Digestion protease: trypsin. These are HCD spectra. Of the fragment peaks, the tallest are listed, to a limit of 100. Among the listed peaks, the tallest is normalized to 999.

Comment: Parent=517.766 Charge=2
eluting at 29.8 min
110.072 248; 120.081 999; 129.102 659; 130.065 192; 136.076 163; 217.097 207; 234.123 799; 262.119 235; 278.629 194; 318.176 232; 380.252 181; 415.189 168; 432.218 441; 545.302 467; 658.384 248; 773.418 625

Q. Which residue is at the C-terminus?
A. Lysine, i.e. K.

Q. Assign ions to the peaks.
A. 120.081 imm. F | 129.102 y1-18 | 234.123 a2 | 262.119 b2 | 318.176 y3 | 415.189 y4-17 | 432.218 y4 | 545.302 y5 | 658.384 y6 | 773.418 y7

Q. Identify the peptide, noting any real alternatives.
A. NFDILNGNK
P(correct): 99%
Also possible: -

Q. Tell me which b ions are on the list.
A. b2.

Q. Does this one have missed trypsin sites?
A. There are none.

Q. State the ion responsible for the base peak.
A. m/z 120.081 is labelled imm. F, which refers to the immonium ion of phenylalanine.